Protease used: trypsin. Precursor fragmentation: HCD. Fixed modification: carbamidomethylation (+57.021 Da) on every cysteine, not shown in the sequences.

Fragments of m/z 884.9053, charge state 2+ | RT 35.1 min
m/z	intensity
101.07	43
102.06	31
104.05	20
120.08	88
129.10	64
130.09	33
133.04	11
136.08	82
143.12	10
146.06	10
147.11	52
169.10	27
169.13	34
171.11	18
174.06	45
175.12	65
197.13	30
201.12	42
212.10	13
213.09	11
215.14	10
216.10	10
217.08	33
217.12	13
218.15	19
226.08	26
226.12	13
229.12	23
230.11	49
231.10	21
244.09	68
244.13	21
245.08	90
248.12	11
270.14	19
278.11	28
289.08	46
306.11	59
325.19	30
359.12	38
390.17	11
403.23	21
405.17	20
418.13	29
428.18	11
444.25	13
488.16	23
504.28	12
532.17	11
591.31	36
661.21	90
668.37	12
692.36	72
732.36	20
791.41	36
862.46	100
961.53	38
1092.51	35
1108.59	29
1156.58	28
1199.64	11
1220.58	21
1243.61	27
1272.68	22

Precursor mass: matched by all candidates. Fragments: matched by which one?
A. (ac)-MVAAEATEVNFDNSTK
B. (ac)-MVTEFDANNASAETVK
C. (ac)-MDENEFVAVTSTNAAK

Best fit: C

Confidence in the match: secure, 99%
Ions assigned: immonium E = 102.06, immonium M = 104.05, immonium F = 120.08, y1-H2O = 129.10, y1-NH3 = 130.09, int. VA-CO = 143.12, a1 = 146.06, y1 = 147.11, int. VA = 171.11, b1 = 174.06, y2-NH3 = 201.12, int. TN = 216.10, int. DE-CO = 217.08, y2 = 218.15, int. EN-H2O = 226.08, int. EN = 244.09, int. DE = 245.08, b2 = 289.08, int. DEN = 359.12, y4 = 403.23, b3 = 418.13, int. DENE = 488.16, y5 = 504.28, b4 = 532.17, y6 = 591.31, b5 = 661.21, y7 = 692.36, y14-NH3++ = 732.36, y8 = 791.41, y9 = 862.46, y10 = 961.53, y11 = 1108.59